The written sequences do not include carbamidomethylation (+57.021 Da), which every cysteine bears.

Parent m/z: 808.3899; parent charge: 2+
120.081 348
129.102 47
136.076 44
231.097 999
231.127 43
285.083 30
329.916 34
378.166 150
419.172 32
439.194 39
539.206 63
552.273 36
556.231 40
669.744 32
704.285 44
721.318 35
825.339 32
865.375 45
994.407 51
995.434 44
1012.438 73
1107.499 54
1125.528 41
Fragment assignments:
y2	231.097
y3	378.166
b7	721.318
b9	865.375
b10	1012.438
b11	1125.528
b6-H2O	556.231
b7-NH3	704.285
b11-H2O	1107.499
Imm-F	120.081
Sequence: QGSDSVFSGFLLFPD
ID confidence: 90%
Modifications: none
Chemical formula: C75H106N16O24
Monoisotopic mass: 1614.7566 Da
Bond coverage: 6 of 14
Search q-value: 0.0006
Protein: Complement C1q subcomponent subunit C (C1QC, P02747)
Residues: 231-245
Observed mass: 1614.765 Da
Stretches of unproven order: Q1-F7, S8-G9, P14-D15

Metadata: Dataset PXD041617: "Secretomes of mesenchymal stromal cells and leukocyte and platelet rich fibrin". Organism(s): Homo sapiens. Experimental condition: material: L-PRF conditioned medium; extract: conditioned medium, 3 kDa ultrafiltration. The proteins underwent trypsin digestion. Recorded with HCD fragmentation (instrument: LTQ Orbitrap Elite).